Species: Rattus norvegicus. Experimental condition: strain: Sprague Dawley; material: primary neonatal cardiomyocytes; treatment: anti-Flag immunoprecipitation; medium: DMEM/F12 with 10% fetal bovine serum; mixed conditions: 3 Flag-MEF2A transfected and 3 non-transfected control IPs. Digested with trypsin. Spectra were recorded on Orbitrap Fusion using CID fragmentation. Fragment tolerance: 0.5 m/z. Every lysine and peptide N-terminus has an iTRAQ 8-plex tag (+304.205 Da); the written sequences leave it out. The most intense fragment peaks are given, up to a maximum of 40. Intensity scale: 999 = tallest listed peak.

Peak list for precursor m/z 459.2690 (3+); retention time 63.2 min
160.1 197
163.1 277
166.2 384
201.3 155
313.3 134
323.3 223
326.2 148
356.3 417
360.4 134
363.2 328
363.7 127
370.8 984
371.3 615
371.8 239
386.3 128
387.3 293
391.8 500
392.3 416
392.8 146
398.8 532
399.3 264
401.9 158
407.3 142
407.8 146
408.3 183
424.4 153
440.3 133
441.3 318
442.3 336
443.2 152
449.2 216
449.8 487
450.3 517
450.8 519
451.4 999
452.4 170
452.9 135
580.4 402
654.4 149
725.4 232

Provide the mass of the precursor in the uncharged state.
Neutral mass = 3 × (m/z − 1.00728) = 1374.785 Da.

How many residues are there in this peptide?
A total of 7 residues.

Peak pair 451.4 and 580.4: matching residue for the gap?
Gap: 129.0 | Match: glutamate (E) | Residue mass: 129.0

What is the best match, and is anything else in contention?
#1 SVYAAEK (prob. 99%)

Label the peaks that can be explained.
451.4 is y1, 580.4 is y2, 326.2 is y3 2+, 392.3 is b1, 654.4 is b3, 725.4 is b4, 363.2 is b4 2+, 398.8 is b5 2+, 452.4 is y1 isotope